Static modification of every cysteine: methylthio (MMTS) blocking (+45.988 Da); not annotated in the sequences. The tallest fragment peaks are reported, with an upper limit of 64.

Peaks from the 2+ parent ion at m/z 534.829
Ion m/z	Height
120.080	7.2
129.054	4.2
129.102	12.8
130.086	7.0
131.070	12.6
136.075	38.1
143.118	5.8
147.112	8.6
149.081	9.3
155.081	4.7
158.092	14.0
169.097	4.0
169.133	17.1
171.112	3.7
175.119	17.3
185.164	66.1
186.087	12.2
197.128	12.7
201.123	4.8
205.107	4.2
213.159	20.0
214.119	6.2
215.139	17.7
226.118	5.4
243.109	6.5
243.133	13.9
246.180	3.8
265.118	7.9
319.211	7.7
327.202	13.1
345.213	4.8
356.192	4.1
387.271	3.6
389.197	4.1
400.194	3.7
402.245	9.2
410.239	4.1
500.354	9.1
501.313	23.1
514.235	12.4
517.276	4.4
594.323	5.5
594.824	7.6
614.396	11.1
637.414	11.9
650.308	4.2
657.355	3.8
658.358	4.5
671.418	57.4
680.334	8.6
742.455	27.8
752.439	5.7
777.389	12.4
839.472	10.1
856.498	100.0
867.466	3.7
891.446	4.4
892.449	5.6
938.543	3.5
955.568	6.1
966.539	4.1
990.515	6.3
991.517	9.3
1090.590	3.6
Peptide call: LVNAGIVQVR - 99%
Mods: none
Intensity explained: 54%
Bond coverage: 8 of 9
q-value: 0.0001
From protein: STI1 domain-containing protein (AXG93_2953s1090, A0A176WLB3)
Taxon: Marchantia polymorpha
Order taken from the database: Q8-V9
Peaks accounted for:
m/z 143.118: int(GI-CO)
m/z 158.092: y1-NH3
m/z 171.112: int(GI)
m/z 175.119: y1
m/z 185.164: a2
m/z 186.087: int(NA)
m/z 213.159: b2
m/z 214.119: int(VN)
m/z 243.109: int(NAG)
m/z 327.202: b3
m/z 356.192: int(NAGI)
m/z 402.245: y3
m/z 501.313: y4
m/z 614.396: y5
m/z 671.418: y6
m/z 742.455: y7
m/z 839.472: y8-NH3
m/z 856.498: y8
m/z 938.543: y9-NH3
m/z 955.568: y9

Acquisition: Organism(s): Marchantia polymorpha. Digestion: trypsin. Which instrument and fragmentation? Orbitrap Exploris 480 and HCD.